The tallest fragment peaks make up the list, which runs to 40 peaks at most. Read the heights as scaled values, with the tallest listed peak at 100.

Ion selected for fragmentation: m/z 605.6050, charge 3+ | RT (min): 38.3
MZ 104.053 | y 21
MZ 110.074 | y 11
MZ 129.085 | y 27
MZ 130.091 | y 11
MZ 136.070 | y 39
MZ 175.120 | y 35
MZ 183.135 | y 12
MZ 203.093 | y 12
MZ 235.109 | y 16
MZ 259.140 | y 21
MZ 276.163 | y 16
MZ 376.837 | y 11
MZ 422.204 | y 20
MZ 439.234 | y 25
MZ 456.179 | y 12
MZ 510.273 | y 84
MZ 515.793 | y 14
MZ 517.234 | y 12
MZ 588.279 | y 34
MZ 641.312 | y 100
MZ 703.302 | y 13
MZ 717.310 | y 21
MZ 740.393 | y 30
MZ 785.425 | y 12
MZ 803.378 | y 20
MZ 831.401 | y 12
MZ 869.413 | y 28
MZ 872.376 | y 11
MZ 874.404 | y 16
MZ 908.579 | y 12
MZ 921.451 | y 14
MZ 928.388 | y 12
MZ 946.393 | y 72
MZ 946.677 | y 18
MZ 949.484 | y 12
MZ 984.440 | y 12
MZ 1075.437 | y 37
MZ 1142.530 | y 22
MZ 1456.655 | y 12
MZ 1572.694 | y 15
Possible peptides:
1. AGDDGTRSADEVMAYTR, firm
Mods: none; Elemental formula: C72H115N23O30S; Theoretical neutral mass: 1813.7901 Da; Cleavages seen: 10 of 16; Protein: Glutamyl-tRNA(Gln) amidotransferase subunit A (gatA, Q8NR17); Residues: 349-365; Taxon: Corynebacterium glutamicum; Measured neutral mass: 1813.793 Da; Residues the ladder does not order: G2-R7, S8-A9
Assigned peaks:
y1 +R	175.120
y2 +T	276.163
y3 +Y	439.234
y4 +A	510.273
y5 +M	641.312
y6 +V	740.393
y7 +E	869.413
y8 +D	984.440
y10 +SA	1142.530
y16 2+	872.376
b10	946.393
b11 +E	1075.437
y2-NH3	259.140
y3-NH3	422.204
b10-H2O	928.388
AY internal	235.109
immonium M	104.053

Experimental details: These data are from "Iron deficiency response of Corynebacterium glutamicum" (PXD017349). The biological material was derived from Corynebacterium glutamicum ATCC 13032. The study examines how the soil bacterium Corynebacterium glutamicum adjusts its proteome to iron limitation during growth in glucose minimal medium. Wild-type cells were grown with regular (36 µM) or low (1 µM) iron in biological triplicates, with technical replicates, and harvested in late exponential phase. They were analysed by shotgun nanoLC-MS/MS and SWATH-MS quantification. Cells disrupted by bead beating; soluble proteins digested in solution with trypsin; ultrafiltered through a 10 kDa filter; nanoLC-MS/MS shotgun (DDA) and SWATH-MS on a TripleTOF 6600. The sample: strain: ATCC 13032; genotype: wild type; material: cells; medium: glucose minimal medium; time: late exponential phase; treatment: regular iron; dose: 36 µM iron. Digestion of the proteins employed trypsin. Instrument = TripleTOF 6600.